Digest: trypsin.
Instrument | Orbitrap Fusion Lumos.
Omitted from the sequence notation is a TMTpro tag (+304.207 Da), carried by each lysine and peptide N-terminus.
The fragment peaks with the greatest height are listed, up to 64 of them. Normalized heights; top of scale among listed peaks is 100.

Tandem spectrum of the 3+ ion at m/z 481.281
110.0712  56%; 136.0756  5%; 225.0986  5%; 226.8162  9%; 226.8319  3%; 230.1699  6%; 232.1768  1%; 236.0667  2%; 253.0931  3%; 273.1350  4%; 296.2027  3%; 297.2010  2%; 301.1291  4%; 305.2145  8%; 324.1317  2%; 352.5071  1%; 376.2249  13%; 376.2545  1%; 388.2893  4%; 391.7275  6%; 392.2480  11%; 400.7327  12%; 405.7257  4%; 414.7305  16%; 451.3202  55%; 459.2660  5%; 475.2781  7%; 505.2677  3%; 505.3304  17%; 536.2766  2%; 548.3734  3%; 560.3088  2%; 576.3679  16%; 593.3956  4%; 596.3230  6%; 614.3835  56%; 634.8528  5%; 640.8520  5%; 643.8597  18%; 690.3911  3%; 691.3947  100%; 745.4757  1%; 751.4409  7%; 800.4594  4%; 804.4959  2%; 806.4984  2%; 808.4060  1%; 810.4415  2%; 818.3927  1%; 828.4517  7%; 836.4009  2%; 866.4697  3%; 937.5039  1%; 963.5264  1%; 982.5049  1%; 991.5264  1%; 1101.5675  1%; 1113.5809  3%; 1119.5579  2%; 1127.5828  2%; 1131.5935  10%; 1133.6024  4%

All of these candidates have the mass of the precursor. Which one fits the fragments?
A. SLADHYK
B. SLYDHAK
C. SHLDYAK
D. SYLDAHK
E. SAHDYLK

Option A: SLADHYK. The number of matched b and y ions is 13 for A, 5 for B, 5 for C, 3 for D and 3 for E.

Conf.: 0.99
Identified fragments: 110.0712 -> imm. H | 136.0756 -> imm. Y | 225.0986 -> internal DH-CO | 253.0931 -> internal DH | 273.1350 -> internal HY-CO | 301.1291 -> internal HY | 305.2145 -> intact tag | 324.1317 -> internal ADH | 376.2249 -> y3(2+) | 392.2480 -> b1 | 405.7257 -> b5-H2O(2+) | 414.7305 -> b5(2+) | 451.3202 -> y1 | 475.2781 -> prec-H2O(3+) | 505.3304 -> b2 | 548.3734 -> a3 | 576.3679 -> b3 | 614.3835 -> y2 | 691.3947 -> b4 | 751.4409 -> y3 | 800.4594 -> a5 | 810.4415 -> b5-H2O | 828.4517 -> b5 | 866.4697 -> y4 | 937.5039 -> y5 | 963.5264 -> a6 | 991.5264 -> b6